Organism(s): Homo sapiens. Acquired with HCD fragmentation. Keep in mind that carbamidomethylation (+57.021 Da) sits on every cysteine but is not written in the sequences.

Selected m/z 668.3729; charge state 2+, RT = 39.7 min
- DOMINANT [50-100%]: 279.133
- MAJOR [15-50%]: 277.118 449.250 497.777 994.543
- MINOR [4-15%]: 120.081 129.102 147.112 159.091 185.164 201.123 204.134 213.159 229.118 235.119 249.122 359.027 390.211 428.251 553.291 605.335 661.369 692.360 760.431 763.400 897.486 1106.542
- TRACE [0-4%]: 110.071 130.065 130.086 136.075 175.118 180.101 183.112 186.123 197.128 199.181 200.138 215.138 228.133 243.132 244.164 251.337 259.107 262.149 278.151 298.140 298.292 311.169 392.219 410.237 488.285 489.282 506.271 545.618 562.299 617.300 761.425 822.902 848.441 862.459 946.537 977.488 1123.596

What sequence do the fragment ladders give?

Converting the precursor at m/z 668.3729 (2+) to neutral mass gives 1334.731 Da.

y ladder from the C-terminus, baseline water + proton = 19.018:
y1 147.112: +128.094 = K
y2 204.134: +57.022 = G
y3 390.211: +186.077 = W
y4 489.282: +99.071 = V
y6 661.369: +172.087 = possibly A + T (order not shown)
y7 760.431: +99.062 = V
y8 897.486: +137.055 = H
y9 994.543: +97.057 = P
y10 1123.596: +129.053 = E
Gap between the last y ion and the whole peptide (MH+): 212.14 = possibly L/I + V (order not shown)

b series, N-terminal residue first, counted from a proton (1.007):
b2 213.159: +212.152 = possibly L/I + V (order not shown)
b? 946.537: +733.378 = an unread stretch
Spacing between the final b ion and MH+ minus water: 371.19 = an unread stretch

That gives <gap 212.152>EPHV<gap 172.087>VWGK; these steps do not settle the rest.

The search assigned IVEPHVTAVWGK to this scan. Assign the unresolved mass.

212.152 Da is IV, whose residues add up to 212.152.
172.087 Da is TA, whose residues add up to 172.085.
Total: 1334.735 Da calculated, 1334.731 Da from the precursor.

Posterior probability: 0.99
Fragment ions:
- 110.07: imm. H
- 129.10: y(1)-H2O
- 130.09: y(1)-NH3
- 147.11: y(1)
- 159.09: imm. W
- 183.11: VT-H2O internal
- 185.16: a(2)
- 186.12: y(2)-H2O
- 201.12: VT internal
- 204.13: y(2)
- 213.16: b(2)
- 229.12: VE internal
- 235.12: PH internal
- 390.21: y(3)
- 449.25: y(8)^2
- 489.28: y(4)
- 497.78: y(9)^2
- 506.27: PHVTA internal
- 553.29: y(10)-H2O^2
- 562.30: y(10)^2
- 605.34: PHVTAV internal
- 661.37: y(6)
- 760.43: y(7)
- 897.49: y(8)
- 946.54: b(9)
- 994.54: y(9)
- 1123.60: y(10)